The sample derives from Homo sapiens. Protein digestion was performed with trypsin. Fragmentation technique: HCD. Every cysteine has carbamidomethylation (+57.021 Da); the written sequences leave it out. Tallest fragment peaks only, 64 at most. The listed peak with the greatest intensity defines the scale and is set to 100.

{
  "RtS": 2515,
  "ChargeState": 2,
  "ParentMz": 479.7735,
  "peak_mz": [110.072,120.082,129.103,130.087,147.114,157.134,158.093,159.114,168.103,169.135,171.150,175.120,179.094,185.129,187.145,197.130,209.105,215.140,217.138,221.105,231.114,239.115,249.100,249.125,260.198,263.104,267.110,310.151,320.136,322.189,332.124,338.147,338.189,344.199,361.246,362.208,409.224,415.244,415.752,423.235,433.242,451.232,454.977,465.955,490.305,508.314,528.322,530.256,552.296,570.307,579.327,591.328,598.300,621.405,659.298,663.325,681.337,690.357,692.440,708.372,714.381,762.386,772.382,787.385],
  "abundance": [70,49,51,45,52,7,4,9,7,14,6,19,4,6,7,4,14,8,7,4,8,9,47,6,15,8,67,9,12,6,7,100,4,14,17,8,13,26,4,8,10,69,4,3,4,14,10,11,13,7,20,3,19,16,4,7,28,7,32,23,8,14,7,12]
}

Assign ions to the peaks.
- Imm-H, 110.072
- Imm-F, 120.082
- y1-H2O, 129.103
- y1-NH3, 130.087
- y1, 147.114
- int AI-CO, 157.134
- int AI, 185.129
- int TI-CO, 187.145
- int TI-H2O, 197.130
- int HA, 209.105
- int TI, 215.140
- int FT-H2O, 231.114
- a2, 239.115
- b2-H2O, 249.100
- int FT, 249.125
- y2, 260.198
- b2, 267.110
- a3, 310.151
- b3-H2O, 320.136
- int HAI, 322.189
- b3, 338.147
- int IFT-H2O, 344.199
- y3, 361.246
- int IFT, 362.208
- a4, 423.235
- b4, 451.232
- y4-H2O, 490.305
- y4, 508.314
- a5, 570.307
- b5, 598.300
- y5, 621.405
- b6-H2O, 681.337
- y6, 692.440

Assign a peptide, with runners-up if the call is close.
#1 [+42.0106]-SHAIFTIK (firm)